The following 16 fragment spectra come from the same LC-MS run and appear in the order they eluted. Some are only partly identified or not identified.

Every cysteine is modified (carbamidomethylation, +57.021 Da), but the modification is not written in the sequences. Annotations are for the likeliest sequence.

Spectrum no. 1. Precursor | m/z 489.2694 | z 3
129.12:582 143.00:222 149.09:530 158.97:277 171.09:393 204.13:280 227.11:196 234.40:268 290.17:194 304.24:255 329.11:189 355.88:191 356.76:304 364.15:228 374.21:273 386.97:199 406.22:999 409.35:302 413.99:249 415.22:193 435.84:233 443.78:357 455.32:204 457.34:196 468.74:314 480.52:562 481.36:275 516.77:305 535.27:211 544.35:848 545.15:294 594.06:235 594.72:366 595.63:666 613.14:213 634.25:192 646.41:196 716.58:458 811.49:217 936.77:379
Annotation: nothing assigned
Candidate: no peptide assigned
Neutral mass: 1464.786 Da

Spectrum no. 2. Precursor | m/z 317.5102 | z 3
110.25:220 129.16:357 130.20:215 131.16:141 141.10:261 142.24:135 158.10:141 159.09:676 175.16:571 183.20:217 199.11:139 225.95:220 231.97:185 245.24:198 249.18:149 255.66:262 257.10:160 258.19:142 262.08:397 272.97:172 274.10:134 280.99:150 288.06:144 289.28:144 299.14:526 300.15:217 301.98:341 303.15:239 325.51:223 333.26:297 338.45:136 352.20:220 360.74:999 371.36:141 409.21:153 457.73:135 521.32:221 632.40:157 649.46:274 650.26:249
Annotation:
ion	m/z
b2	175.16
y2 or b3	262.08
y1-H2O	129.16
y4^2	245.24
Candidate: SSSTVKVDK 0.60; else other 0.40
Neutral mass: 949.509 Da

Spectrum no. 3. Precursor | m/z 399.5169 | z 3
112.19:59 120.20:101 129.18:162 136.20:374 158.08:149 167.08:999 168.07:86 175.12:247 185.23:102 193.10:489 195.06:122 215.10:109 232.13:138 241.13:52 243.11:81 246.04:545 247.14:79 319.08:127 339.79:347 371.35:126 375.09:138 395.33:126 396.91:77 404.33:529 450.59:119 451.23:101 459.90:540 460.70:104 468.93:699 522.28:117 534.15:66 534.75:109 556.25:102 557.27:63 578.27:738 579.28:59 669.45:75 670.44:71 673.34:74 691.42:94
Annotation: nothing assigned
Candidate: no peptide assigned
Neutral mass: 1195.529 Da

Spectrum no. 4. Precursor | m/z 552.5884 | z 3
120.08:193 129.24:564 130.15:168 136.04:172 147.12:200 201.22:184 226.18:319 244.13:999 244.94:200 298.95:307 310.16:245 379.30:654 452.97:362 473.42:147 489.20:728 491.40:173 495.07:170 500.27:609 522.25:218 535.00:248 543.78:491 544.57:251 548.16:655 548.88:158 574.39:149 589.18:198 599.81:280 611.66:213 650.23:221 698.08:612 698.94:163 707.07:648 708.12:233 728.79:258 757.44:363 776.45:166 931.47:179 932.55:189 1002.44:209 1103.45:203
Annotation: nothing assigned
Candidate: none found
Neutral mass: 1654.743 Da

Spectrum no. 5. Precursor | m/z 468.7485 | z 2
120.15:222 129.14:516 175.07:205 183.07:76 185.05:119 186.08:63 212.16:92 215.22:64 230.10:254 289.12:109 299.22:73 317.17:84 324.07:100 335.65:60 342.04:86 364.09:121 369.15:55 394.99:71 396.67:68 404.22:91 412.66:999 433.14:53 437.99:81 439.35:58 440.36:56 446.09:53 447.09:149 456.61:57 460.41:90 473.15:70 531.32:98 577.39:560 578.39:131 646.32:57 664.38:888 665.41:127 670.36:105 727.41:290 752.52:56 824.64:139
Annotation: nothing assigned
Candidate: no reliable match
Neutral mass: 935.482 Da

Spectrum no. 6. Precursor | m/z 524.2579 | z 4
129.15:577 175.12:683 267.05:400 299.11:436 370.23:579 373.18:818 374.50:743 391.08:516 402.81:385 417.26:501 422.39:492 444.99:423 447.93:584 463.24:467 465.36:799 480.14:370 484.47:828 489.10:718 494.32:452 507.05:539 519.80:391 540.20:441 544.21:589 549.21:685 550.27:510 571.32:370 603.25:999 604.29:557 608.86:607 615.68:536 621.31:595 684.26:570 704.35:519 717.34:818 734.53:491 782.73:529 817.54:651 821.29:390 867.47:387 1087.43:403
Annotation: nothing assigned
Candidate: unassigned
Neutral mass: 2093.002 Da

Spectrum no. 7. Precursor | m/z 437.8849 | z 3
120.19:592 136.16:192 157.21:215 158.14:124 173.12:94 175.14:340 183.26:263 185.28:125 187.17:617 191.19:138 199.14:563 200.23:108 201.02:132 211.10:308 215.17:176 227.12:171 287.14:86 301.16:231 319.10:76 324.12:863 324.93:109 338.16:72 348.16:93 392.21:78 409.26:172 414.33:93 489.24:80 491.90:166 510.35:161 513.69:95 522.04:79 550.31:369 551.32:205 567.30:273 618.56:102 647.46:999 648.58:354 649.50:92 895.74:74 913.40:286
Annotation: nothing assigned
Candidate: none found
Neutral mass: 1310.633 Da

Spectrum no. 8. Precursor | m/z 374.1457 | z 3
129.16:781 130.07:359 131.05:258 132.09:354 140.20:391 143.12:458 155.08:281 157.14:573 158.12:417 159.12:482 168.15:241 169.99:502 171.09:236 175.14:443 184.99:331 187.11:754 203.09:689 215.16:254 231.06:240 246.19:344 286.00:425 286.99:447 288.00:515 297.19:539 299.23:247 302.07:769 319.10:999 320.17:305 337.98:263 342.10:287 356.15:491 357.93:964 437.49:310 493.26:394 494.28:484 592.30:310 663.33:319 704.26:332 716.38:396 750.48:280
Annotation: nothing assigned
Candidate: none found
Neutral mass: 1119.415 Da

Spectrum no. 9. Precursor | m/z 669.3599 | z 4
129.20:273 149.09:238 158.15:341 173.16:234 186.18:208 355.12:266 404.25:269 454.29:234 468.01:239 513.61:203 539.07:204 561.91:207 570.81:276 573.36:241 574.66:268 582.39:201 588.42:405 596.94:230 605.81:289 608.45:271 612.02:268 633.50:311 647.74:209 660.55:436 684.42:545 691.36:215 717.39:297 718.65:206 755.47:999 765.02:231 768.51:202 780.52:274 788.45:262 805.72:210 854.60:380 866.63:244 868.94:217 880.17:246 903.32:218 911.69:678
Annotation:
ion	m/z
y5	588.42
y1-NH3	158.15
y6	717.39
y3	404.25
y7	788.45
Candidate: QAAVADHLVVTKADLPGAEAEALTQR 0.60; else other 0.40
Neutral mass: 2673.410 Da

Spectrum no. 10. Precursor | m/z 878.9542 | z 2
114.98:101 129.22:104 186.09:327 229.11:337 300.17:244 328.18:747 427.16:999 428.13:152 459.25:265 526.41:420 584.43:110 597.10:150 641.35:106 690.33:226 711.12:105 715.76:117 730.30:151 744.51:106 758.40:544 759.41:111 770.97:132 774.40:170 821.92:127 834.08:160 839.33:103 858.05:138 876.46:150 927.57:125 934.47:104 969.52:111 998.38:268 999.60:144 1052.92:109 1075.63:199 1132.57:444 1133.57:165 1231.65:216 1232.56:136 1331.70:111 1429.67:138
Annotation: nothing assigned
Candidate: not identified
Neutral mass: 1755.894 Da

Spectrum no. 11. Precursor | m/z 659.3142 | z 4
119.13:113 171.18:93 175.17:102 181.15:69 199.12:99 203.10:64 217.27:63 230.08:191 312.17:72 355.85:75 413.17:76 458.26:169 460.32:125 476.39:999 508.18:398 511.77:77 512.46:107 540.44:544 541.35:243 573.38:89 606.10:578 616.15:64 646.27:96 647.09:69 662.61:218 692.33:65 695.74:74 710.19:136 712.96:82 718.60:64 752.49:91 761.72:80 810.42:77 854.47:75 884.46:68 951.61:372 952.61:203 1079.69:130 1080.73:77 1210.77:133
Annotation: nothing assigned
Candidate: unknown
Neutral mass: 2633.228 Da

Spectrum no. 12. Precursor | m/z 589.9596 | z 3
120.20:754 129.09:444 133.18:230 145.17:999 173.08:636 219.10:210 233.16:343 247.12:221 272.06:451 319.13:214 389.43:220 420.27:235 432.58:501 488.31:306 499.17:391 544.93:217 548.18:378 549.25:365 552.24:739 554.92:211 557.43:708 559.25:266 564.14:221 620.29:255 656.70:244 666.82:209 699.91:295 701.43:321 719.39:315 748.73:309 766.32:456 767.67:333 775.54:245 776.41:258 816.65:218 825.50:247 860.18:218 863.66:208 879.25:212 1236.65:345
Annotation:
ion	m/z
y6 or b5	548.18
y4	420.27
b2^2	133.18
b2-H2O	247.12
b8	879.25
Candidate: YTPSVTTEQRGGAGSTR 0.30; else other 0.70
Neutral mass: 1766.857 Da

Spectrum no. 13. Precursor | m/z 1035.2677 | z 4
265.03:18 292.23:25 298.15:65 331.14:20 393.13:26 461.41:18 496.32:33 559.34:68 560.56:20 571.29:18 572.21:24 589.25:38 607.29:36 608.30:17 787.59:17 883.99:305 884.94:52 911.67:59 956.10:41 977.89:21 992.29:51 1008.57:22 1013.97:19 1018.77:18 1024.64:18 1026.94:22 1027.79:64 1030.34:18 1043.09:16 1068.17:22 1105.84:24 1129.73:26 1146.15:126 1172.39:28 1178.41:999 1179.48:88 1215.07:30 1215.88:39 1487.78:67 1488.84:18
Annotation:
ion	m/z
y34^3	1178.41
y5	559.34
b3-H2O	298.15
b5-H2O	589.25
b5	607.29
b21^2	1105.84
y3	331.14
b5 isotope	608.30
Candidate: LTTYQPPEEGPLGGAIVRNDTGVEEGGEIAIHYDPMIAK 0.60; else other 0.40
Neutral mass: 4137.042 Da

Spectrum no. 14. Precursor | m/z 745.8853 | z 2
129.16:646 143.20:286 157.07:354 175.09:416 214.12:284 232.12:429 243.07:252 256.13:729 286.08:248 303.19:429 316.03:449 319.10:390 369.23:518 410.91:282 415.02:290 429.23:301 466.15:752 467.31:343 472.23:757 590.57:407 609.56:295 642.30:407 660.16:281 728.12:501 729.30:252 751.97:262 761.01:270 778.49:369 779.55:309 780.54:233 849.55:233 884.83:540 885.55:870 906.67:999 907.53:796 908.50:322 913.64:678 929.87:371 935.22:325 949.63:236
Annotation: nothing assigned
Candidate: unassigned
Neutral mass: 1489.756 Da

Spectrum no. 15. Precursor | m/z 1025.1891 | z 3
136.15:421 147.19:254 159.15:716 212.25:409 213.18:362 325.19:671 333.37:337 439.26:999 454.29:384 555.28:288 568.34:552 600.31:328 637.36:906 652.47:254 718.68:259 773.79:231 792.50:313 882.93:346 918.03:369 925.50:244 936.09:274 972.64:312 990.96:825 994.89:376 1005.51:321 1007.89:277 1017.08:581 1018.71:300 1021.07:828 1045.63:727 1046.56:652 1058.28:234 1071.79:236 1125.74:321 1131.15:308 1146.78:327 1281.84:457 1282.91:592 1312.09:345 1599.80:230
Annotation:
ion	m/z
y8	1045.63
W immonium	159.15
Y immonium	136.15
y2	333.37
y9	1146.78
b11	1125.74
y1	147.19
b9	925.50
y13	1599.80
Candidate: LAVAHYNGVSLWYPNLETPPEFIEWK 0.85; else other 0.15
Modifications: none
Explained intensity: 21%
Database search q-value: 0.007
Neutral mass: 3072.545 Da
Residues the ladder does not order: L1-V9, S10-L11, W12-Y13, P14-E17, P19-E24

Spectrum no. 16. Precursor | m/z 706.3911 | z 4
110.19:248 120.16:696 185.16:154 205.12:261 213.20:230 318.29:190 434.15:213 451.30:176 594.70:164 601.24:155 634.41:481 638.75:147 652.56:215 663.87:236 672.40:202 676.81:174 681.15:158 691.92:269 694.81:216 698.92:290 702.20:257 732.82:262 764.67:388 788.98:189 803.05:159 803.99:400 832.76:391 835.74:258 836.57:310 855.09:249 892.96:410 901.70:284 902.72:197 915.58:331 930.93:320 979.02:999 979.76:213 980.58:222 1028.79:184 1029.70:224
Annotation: nothing assigned
Candidate: unknown
Neutral mass: 2821.535 Da

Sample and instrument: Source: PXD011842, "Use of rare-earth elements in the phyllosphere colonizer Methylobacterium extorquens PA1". The analysed material came from Methylorubrum extorquens PA1. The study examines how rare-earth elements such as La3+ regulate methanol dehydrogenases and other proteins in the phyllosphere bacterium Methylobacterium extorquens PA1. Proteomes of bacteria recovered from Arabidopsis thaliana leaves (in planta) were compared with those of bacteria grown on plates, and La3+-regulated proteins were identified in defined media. The sample: strain: PA1; material: bacterial cells. Proteolytic enzyme: trypsin. Mass spectrometer: Orbitrap Fusion. Fragmentation method: HCD. Fragment m/z values are accurate only to about 0.5.